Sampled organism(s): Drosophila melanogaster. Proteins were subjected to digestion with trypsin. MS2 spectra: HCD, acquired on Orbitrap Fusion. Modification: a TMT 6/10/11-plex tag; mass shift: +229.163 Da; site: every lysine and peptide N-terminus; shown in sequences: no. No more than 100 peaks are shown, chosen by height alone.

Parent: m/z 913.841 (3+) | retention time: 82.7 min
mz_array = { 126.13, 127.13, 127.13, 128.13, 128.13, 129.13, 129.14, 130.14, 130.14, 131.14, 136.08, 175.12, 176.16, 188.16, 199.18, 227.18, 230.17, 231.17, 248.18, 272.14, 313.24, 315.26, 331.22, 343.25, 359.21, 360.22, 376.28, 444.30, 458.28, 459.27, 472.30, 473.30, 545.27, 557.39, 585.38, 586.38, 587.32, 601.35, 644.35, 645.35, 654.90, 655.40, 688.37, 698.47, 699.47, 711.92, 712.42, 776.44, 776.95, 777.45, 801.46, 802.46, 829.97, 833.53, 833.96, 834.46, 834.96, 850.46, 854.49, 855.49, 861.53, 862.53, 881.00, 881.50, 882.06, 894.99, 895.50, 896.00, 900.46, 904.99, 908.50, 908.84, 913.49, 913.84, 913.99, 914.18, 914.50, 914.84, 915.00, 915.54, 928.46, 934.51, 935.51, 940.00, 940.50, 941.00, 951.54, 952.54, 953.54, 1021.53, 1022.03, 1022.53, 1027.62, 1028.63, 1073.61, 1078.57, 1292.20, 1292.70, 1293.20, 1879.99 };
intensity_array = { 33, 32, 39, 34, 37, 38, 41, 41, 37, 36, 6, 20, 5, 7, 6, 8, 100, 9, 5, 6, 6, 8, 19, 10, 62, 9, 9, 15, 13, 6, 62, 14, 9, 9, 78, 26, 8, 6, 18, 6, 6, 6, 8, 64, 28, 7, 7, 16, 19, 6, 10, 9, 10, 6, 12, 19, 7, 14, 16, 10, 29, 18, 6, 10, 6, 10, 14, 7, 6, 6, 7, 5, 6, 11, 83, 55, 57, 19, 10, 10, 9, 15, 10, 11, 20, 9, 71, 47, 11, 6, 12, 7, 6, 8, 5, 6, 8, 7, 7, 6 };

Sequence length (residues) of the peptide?
Residues: 20.

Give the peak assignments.
126.13 -> tag reporter; 127.13 -> tag reporter; 127.13 -> tag reporter; 128.13 -> tag reporter; 128.13 -> tag reporter; 129.13 -> tag reporter; 129.14 -> tag reporter; 130.14 -> tag reporter; 130.14 -> tag reporter; 131.14 -> tag reporter; 136.08 -> immonium Y; 175.12 -> y1+; 199.18 -> internal II-CO; 227.18 -> internal II; 230.17 -> tag ion; 231.17 -> tag ion M+1; 272.14 -> y2-NH3+; 331.22 -> a1+; 359.21 -> b1+; 360.22 -> b1+ M+1; 444.30 -> a2+; 459.27 -> y4+; 472.30 -> b2+; 473.30 -> b2+ M+1; 557.39 -> a3+; 585.38 -> b3+; 586.38 -> b3+ M+1; 587.32 -> y5+; 601.35 -> internal ENK; 644.35 -> y6+; 645.35 -> y6+ M+1; 654.90 -> y10++; 655.40 -> y10++ M+1; 698.47 -> b4+; 699.47 -> b4+ M+1; 711.92 -> y11++; 712.42 -> y11++ M+1; 776.44 -> y12++; 776.95 -> y12++ M+1; 777.45 -> y12++ M+2; 833.53 -> a5+; 833.96 -> y13++; 834.46 -> y13++ M+1; 834.96 -> y13++ M+2; 854.49 -> y8+; 855.49 -> y8+ M+1; 861.53 -> b5+; 862.53 -> b5+ M+1; 894.99 -> b11++; 895.50 -> b11++ M+1; 896.00 -> b11++ M+2; 913.84 -> p+++; 928.46 -> internal PDDENK; 934.51 -> y9-NH3+; 935.51 -> y9-NH3+ M+1; 940.00 -> y15++; 940.50 -> y15++ M+1; 941.00 -> y15++ M+2; 951.54 -> y9+; 952.54 -> y9+ M+1; 953.54 -> y9+ M+2; 1021.53 -> y16++; 1022.03 -> y16++ M+1; 1022.53 -> y16++ M+2; 1073.61 -> b7+

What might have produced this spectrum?
EIIIYPDDENKPPIGQGLNR
Certainty: 99%

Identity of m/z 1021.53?
The ion observed at m/z 1021.53 is y16++. It represents the last 16 residues (YPDDENKPPIGQGLNR), charge 2+.

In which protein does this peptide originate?
Nuclear pore complex protein Nup98-Nup96 (Nup98-96, Q9VCH5), residues 946 to 965.

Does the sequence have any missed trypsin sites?
Zero missed sites.